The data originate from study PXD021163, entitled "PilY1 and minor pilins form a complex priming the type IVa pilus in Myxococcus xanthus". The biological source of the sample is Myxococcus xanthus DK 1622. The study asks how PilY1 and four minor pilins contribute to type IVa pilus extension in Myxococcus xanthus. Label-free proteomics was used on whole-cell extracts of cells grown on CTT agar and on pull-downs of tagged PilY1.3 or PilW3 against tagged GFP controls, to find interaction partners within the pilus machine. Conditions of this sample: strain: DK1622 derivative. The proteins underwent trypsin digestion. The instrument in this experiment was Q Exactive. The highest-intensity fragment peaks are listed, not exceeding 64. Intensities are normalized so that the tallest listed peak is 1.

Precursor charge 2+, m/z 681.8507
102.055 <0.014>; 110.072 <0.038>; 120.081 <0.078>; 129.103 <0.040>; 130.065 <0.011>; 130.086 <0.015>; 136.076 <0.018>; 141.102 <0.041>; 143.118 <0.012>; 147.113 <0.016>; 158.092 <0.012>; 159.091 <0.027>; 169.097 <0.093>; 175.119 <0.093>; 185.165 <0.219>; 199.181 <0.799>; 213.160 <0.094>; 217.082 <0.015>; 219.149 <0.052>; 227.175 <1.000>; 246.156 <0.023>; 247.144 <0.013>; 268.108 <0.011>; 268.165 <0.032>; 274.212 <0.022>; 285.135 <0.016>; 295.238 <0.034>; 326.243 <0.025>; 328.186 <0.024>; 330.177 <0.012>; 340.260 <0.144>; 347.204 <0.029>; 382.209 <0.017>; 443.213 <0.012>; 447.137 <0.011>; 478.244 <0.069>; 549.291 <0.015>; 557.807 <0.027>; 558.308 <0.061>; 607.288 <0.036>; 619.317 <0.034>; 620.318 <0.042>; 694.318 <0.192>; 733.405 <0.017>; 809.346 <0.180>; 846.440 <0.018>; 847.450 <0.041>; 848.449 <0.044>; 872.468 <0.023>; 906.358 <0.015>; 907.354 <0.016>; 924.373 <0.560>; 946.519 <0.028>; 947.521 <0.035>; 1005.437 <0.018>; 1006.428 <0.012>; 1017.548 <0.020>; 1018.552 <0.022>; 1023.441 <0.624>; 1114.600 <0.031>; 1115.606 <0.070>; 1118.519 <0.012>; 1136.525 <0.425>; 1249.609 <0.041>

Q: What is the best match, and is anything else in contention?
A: ILIVDDSEMTAR - firm, 99%

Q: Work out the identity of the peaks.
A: imm. E (102.06), y1-NH3+ (158.09), y1+ (175.12), IV-CO internal (185.17), a2+ (199.18), IV internal (213.16), SE internal (217.08), b2+ (227.18), y2+ (246.16), LIV internal (326.24), IVD internal (328.19), y3-NH3+ (330.18), b3+ (340.26), y3+ (347.20), IVDD internal (443.21), DDSE internal (447.14), y4+ (478.24), y5+ (607.29), y6+ (694.32), y7+ (809.35), y8-H2O+ (906.36), y8-NH3+ (907.35), y8+ (924.37), y9-H2O+ (1005.44), y9+ (1023.44), y10-H2O+ (1118.52), y10+ (1136.53), y11+ (1249.61)

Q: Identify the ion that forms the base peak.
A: It is b2+ at m/z 227.175: the first 2 residues (IL), charge 1+.